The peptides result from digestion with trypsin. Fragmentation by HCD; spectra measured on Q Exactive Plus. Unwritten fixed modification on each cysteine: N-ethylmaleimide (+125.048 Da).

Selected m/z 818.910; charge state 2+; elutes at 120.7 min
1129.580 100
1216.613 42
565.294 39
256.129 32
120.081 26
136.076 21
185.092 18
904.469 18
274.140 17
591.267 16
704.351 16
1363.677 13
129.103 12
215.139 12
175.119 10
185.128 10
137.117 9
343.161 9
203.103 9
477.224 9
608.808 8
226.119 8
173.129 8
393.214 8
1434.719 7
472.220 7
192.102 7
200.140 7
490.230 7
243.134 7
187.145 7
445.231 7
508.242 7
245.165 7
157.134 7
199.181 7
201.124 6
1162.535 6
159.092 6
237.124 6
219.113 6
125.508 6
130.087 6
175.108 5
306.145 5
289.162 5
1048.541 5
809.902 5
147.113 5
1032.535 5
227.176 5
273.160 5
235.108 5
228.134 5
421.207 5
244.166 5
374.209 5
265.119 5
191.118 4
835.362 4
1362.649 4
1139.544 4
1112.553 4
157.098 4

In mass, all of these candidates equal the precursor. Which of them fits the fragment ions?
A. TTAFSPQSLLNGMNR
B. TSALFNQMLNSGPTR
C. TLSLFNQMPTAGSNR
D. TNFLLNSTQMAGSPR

A
Totals of matched b and y ions: 17 for A, 1 for B, 4 for C and 1 for D.

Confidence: 0.99
Ion assignments:
| m/z | ion |
|---|---|
| 175.119 | y_1+ |
| 289.162 | y_2+ |
| 477.224 | y_4+ |
| 591.267 | y_5+ |
| 704.351 | y_6+ |
| 904.469 | y_8+ |
| 1032.535 | y_9+ |
| 1129.580 | y_10+ |
| 565.294 | y_10++ |
| 1216.613 | y_11+ |
| 608.808 | y_11++ |
| 1363.677 | y_12+ |
| 1434.719 | y_13+ |
| 203.103 | b_2+ |
| 274.140 | b_3+ |
| 421.207 | b_4+ |
| 508.242 | b_5+ |
| 1112.553 | y_10-NH3+ |
| 185.092 | b_2-H2O+ |
| 256.129 | b_3-H2O+ |
| 490.230 | b_5-H2O+ |
| 175.108 | a_2+ |
| 393.214 | a_4+ |
| 809.902 | parent-H2O++ |
| 173.129 | internal SL-CO |
| 191.118 | internal AF-CO |
| 199.181 | internal LL-CO |
| 200.140 | internal LN-CO |
| 201.124 | internal SL |
| 219.113 | internal AF |
| 226.119 | internal PQ |
| 227.176 | internal LL |
| 228.134 | internal LN |
| 235.108 | internal FS |
| 306.145 | internal AFS |
| 120.081 | immonium F |